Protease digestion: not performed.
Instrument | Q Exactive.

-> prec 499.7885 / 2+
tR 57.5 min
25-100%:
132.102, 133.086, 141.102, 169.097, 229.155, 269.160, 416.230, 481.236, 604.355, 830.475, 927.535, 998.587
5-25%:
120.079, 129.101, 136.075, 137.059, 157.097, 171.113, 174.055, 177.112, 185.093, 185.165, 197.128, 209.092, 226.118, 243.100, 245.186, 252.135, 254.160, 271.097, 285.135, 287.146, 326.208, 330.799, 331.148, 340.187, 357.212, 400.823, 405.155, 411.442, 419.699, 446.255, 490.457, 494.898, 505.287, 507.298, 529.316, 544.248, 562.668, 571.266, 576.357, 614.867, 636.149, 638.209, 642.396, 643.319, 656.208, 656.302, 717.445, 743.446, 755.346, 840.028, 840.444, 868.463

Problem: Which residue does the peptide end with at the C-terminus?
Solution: Leucine or isoleucine, L/I.

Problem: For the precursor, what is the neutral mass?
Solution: The m/z less the proton mass (1.00728), all multiplied by 2, is 997.562 Da.

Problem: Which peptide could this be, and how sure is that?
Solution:
- APSTIIFHL (high, 99%)

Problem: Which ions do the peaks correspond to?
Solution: 120.079 = imm(F) | 132.102 = y1 | 141.102 = a2 | 169.097 = b2 | 269.160 = y2 | 416.230 = y3 | 529.316 = y4 | 642.396 = y5 | 743.446 = y6 | 830.475 = y7 | 927.535 = y8

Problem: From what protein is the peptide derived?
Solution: Dolichyl-diphosphooligosaccharide--protein glycosyltransferase subunit 2 (RPN2, P04844), residues 573 to 581.

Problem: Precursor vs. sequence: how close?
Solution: m/z (calc) = 499.7871; error = +2.8 ppm.

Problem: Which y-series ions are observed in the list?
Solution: y1, y2, y3, y4, y5, y6, y7 and y8.